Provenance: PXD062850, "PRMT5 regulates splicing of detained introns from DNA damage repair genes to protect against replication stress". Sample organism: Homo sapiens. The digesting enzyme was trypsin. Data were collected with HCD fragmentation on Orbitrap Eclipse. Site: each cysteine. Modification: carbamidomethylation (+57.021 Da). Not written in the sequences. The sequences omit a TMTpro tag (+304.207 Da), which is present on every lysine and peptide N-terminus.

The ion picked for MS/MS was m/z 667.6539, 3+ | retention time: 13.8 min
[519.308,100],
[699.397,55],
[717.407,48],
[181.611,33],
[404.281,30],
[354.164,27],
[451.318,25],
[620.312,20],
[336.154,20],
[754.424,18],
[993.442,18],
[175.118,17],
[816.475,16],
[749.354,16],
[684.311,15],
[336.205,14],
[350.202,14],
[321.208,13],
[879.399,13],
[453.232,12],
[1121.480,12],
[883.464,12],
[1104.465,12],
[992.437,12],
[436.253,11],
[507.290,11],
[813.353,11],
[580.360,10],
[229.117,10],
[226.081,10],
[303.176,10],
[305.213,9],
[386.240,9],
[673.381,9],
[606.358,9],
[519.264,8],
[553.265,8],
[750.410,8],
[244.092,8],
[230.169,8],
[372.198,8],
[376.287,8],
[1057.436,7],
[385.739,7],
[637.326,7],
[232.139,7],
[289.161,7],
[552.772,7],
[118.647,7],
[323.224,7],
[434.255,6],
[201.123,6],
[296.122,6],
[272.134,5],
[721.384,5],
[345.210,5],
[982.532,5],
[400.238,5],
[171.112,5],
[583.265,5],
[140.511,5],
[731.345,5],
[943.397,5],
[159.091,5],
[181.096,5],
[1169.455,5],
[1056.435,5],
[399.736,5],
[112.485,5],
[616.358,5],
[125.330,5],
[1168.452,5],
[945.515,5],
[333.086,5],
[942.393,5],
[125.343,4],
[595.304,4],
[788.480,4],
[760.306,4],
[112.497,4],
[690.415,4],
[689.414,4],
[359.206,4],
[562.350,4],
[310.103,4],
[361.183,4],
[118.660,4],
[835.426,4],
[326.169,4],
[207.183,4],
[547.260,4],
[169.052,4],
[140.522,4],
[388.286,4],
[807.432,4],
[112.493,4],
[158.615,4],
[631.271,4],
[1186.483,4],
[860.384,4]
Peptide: VDPTVENEETFM(+15.99)NR, 0.99
Formula: C78[13C]7H134N20[15N]2O31S; Calculated monoisotopic mass: 1999.9482 Da; Explained intensity: 44%; Bonds covered: 12 of 13; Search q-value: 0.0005; Taxon: Homo sapiens; Observed mass: 1999.940 Da
Peaks accounted for:
519.308,b2+
699.397,b4-H2O+
717.407,b4+
404.281,b1+
620.312,y5-CH4SO+
175.118,y1+
816.475,b5+
749.354,y6-CH4SO+
684.311,y5+
1121.480,y9-CH4SO+
992.437,y8-CH4SO+
813.353,y6+
305.213,intact tag
519.264,y4-CH4SO+
372.198,y3-CH4SO+
376.287,a1+
289.161,y2+
272.134,y2-NH3+
583.265,y4+
943.397,y7+ isotope
1169.455,y9-NH3+ isotope
1056.435,y8+
616.358,b3+
1168.452,y9-NH3+
945.515,b6+
942.393,y7+
788.480,a5+
689.414,a4+